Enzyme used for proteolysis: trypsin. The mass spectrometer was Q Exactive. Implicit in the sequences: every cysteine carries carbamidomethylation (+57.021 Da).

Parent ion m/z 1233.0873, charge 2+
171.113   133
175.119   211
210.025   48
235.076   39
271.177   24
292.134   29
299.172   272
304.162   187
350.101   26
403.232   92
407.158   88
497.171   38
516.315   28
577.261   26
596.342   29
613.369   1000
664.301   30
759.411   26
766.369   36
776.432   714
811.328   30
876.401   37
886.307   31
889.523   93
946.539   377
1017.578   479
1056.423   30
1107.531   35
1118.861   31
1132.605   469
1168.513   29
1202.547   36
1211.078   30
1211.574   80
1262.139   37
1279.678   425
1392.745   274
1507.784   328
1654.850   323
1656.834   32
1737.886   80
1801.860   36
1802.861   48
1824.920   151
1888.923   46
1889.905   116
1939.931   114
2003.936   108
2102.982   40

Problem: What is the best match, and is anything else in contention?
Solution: GLQYDSM[Oxidation]FDLFDAGIYPLVER
Estimated confidence: 99%

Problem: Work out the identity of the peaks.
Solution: y1+ = 175.119, y2+ = 304.162, y3+ = 403.232, y4+ = 516.315, y5+ = 613.369, y6+ = 776.432, y7+ = 889.523, y8+ = 946.539, y9+ = 1017.578, y10+ = 1132.605, y11+ = 1279.678, y12+ = 1392.745, y13+ = 1507.784, y14+ = 1654.850, y16+ = 1888.923, y17+ = 2003.936, b2+ = 171.113, b3+ = 299.172, b5+ = 577.261, b6+ = 664.301, b7+ = 811.328, y5-NH3+ = 596.342, y6-NH3+ = 759.411, y15-CH4SO+ = 1737.886, y16-CH4SO+ = 1824.920, b10-H2O+ = 1168.513, a3+ = 271.177, int SM[Oxidation] = 235.076, int DSM[Oxidation] = 350.101, int QYD = 407.158, int DSM[Oxidation]F = 497.171

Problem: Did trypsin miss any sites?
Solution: None were missed.

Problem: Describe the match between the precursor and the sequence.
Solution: The m/z calculates to 1233.0883, so the error is -0.8 ppm.